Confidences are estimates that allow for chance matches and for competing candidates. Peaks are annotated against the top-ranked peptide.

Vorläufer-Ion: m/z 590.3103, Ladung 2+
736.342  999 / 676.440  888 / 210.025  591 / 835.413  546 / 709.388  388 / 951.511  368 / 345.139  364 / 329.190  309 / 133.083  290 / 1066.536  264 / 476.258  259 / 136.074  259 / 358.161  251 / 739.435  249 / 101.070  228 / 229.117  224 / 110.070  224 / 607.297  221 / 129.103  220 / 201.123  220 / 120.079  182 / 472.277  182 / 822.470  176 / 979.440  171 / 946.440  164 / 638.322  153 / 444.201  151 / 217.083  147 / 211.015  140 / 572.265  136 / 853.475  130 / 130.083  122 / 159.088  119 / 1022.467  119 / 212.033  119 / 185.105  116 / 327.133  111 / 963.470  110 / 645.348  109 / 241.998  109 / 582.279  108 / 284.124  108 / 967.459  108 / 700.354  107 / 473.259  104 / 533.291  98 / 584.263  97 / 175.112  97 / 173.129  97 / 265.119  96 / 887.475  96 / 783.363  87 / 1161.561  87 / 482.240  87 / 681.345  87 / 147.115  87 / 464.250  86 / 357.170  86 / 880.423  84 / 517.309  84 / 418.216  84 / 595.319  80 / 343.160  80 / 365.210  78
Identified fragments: 709.388 is y6; 951.511 is y8; 1066.536 is y9; 476.258 is y8²⁺; 136.074 is Imm-Y; 358.161 is b3; 229.117 is b2; 129.103 is y1-H2O; 201.123 is a2; 822.470 is y7; 147.115 is y1
Proposed peptide: LDEINYSVVK (confidence 90%)
Mods: none | Monoisotopic mass: 1178.6183 Da | Precursor error: -10.4 ppm | Explained intensity: 22% | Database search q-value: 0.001 | Measured neutral mass: 1178.606 Da | Stretches of unproven order: N5-V9

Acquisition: The sample material stems from Bacillus thuringiensis. Peptides were produced with trypsin as the protease. Analysis was carried out on TripleTOF 6600.